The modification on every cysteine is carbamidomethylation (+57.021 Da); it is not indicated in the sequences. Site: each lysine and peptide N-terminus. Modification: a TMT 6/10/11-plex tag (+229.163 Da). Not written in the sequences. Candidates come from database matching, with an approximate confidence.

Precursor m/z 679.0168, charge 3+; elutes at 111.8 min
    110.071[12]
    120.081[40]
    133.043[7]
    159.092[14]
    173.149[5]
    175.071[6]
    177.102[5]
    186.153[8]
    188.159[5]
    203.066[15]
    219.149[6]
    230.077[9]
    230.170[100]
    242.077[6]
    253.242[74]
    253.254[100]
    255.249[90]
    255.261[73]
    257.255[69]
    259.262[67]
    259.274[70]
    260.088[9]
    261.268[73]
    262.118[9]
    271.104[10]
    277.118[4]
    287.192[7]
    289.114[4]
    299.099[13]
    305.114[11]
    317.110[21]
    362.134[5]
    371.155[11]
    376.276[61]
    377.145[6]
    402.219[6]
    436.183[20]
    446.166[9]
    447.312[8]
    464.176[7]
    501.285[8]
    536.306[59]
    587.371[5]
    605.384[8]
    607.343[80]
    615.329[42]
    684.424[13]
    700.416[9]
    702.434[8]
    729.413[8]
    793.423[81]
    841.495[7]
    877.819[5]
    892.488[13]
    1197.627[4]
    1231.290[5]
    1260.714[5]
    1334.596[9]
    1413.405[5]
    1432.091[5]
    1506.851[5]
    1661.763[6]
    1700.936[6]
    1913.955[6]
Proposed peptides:
1. GDVNILCCGDPGTAK | good, 90%
Molecular formula: C79[13C]8H145N21[15N]2O28S2
Calculated mass: 2034.0280 Da
Precursor error: +0.3 ppm
Protein match: DNA replication licensing factor MCM2 (MGAL_10B053818, A0A8B6EC17)
Stretches of unproven order: C7-D10, G12-T13
Interpreted peaks:
376.28  y1
447.31  y2
605.38  y4
702.43  y5
287.19  b1
402.22  b2
501.29  b3
615.33  b4
841.50  b6
587.37  y4-H2O
684.42  y5-H2O
133.04  immonium C(cam)
230.17  cleaved tag

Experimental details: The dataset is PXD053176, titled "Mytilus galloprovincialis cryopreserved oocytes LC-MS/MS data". Species sampled: Mytilus galloprovincialis. Conditions of this sample: material: oocytes; multiplexed conditions: seawater control, DMSO 1.5 M, ethylene glycol 1.5 M, each cryoprotectant with flash freezing or monitored slow freezing; fraction: 4. The protein sample was treated with trypsin for digestion. The experiment used LTQ Orbitrap Elite as its mass spectrometer.